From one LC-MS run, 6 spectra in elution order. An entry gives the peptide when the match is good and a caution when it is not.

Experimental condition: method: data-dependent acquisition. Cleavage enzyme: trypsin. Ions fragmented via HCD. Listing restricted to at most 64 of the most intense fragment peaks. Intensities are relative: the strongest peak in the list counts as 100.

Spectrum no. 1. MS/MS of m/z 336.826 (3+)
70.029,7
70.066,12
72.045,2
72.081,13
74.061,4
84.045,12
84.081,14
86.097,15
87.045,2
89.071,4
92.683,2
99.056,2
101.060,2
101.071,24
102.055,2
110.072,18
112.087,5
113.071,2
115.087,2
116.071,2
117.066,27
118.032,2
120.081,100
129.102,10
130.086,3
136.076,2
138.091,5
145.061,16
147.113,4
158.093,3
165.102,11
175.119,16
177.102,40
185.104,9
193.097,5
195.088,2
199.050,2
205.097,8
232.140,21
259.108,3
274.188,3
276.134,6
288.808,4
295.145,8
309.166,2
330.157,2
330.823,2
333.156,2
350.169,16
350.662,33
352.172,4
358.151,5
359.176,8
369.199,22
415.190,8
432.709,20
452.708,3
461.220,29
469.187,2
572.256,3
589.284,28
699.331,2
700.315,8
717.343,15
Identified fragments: none
Suggested sequence: no peptide assigned
Neutral mass: 1007.456 Da

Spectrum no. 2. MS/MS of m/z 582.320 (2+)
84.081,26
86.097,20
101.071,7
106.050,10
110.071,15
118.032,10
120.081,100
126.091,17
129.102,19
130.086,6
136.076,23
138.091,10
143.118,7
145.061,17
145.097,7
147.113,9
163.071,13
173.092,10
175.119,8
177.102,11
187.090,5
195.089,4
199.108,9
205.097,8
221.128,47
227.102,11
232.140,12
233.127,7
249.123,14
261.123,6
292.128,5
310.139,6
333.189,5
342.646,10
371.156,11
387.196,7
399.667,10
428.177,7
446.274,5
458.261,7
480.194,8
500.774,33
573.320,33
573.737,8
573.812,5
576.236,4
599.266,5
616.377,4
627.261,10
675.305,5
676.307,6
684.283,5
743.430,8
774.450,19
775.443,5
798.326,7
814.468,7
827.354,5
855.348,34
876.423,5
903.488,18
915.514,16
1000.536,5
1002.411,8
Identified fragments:
147.11	y1
573.32	y5
743.43	y6
814.47	y7
915.51	y8
458.26	y8²⁺
249.12	b2
129.10	y1-H2O
130.09	y1-NH3
221.13	a2
84.08	immonium K-NH3
120.08	immonium F
126.09	immonium K(ac)-NH3
143.12	immonium K(ac)
Suggested sequence: TFTAK[+42.0106]PETVK - 0.90
Formula: C53H86N12O17; Monoisotopic mass: 1162.6234 Da; Neutral mass: 1162.625 Da; Order taken from the database: T1-F2, P6-V9

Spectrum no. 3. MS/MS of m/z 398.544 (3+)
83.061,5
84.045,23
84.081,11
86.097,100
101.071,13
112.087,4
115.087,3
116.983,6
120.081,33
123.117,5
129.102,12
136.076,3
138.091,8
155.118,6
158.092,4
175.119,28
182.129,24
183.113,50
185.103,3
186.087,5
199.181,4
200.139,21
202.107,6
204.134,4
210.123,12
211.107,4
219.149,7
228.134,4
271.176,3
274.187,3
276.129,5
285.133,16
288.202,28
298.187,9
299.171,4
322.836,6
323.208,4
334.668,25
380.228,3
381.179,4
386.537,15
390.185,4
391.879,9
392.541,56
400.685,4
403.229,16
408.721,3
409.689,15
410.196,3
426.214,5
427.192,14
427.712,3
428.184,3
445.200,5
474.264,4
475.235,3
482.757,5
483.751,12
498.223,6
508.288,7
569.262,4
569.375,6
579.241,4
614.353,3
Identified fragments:
175.12	y1
288.20	y2
498.22	y4
569.26	y5
285.13	y5²⁺
334.67	y6²⁺
483.75	y9²⁺
322.84	y9³⁺
228.13	b2
158.09	y1-NH3
271.18	y2-NH3
276.13	y5-H2O²⁺
390.19	y7-NH3²⁺
475.24	y9-NH3²⁺
210.12	b2-H2O
211.11	b2-NH3
323.21	b3-H2O
380.23	b4-H2O
508.29	b5-H2O
101.07	a1
200.14	a2
392.54	parent-H2O³⁺
186.09	int. GQ
299.17	int. IGQ
84.05	immonium Q-NH3
86.10	immonium L/I
112.09	immonium R-NH3
Suggested sequence: QVIGQVAADLR, carrying an aluminium ion in place of three protons (+23.958 Da) at an undetermined site - 0.90
Neutral mass: 1192.610 Da

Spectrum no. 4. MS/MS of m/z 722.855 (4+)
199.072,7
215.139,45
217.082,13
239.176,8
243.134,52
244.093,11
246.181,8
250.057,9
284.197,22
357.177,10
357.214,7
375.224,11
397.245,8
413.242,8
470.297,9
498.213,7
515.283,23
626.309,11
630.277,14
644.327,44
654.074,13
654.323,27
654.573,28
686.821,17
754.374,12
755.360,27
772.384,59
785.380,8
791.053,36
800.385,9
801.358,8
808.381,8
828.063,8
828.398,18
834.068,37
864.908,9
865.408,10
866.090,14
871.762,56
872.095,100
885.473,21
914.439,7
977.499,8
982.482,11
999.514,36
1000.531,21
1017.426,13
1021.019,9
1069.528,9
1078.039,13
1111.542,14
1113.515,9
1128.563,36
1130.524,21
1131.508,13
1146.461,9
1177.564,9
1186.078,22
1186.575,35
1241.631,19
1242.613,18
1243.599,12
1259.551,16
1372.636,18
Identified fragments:
246.18	y2
375.22	y3
284.20	b3
413.24	b4
1243.60	b11
800.39	b14²⁺
357.21	y3-H2O
Suggested sequence: AVIESENSAE[+57.0215]RDQLLENLQEGMEVK - 0.10; alternatively AVIESE[+57.0215]NSAERDQLLENLQEGMEVK - 0.10; alternatively AVIESENSAERD[+57.0215]QLLENLQEGMEVK - 0.05; alternatively something unlisted - 0.75
Neutral mass: 2887.391 Da

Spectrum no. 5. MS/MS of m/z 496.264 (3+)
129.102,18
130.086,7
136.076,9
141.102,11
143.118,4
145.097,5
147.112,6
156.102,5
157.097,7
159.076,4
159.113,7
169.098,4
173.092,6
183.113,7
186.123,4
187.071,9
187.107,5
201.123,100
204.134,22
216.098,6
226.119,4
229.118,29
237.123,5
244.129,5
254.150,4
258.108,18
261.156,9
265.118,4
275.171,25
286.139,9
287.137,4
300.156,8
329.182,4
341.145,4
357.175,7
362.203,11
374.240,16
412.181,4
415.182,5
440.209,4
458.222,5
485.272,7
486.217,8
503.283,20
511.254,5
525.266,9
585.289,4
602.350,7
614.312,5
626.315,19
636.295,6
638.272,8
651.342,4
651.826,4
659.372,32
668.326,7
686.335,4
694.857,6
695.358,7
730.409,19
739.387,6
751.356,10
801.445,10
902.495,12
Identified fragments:
204.13	y1
275.17	y2
374.24	y3
503.28	y4
602.35	y5
659.37	y6
730.41	y7
801.45	y8
902.50	y9
229.12	b2
300.16	b3
415.18	b4
486.22	b5
585.29	b6
686.34	b7
186.12	y1-H2O
187.11	y1-NH3
485.27	y4-H2O
668.33	b7-H2O
201.12	a2
458.22	a5
129.10	int. GV-CO
145.10	int. TA-CO
157.10	int. GV
159.08	int. AD-CO
173.09	int. TA
187.07	int. AD
226.12	int. TAA-H2O
244.13	int. TAA
258.11	int. ADA
286.14	int. DAV
357.18	int. ADAV
Suggested sequence: DIADAVTAAGVEVAK[+57.0215] - 0.70; alternatively something unlisted - 0.30
Neutral mass: 1485.770 Da

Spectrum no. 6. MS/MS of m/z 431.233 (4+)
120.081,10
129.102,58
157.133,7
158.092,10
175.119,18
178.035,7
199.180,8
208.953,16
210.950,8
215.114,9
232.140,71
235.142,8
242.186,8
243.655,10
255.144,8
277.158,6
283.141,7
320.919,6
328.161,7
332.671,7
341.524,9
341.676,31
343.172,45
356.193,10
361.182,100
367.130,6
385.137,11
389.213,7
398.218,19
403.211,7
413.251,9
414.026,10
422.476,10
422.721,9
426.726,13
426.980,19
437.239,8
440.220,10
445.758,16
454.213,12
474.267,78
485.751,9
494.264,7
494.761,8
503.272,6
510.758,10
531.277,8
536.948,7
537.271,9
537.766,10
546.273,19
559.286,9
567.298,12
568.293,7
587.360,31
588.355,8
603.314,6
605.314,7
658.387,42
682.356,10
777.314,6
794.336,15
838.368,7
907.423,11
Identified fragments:
175.12	y1
232.14	y2
361.18	y3
474.27	y4
587.36	y5
658.39	y6
536.95	y15³⁺
242.19	b2
413.25	b4
838.37	b8
568.29	b11²⁺
158.09	y1-NH3
215.11	y2-NH3
343.17	y3-H2O
567.30	y10-H2O²⁺
277.16	b6-H2O²⁺
559.29	b11-H2O²⁺
426.73	parent-H2O⁴⁺
426.98	parent-NH3⁴⁺
Suggested sequence: LKGNTGENLLALLEGR, carrying an aluminium ion in place of three protons (+23.958 Da) at an undetermined site - 0.90
Neutral mass: 1720.903 Da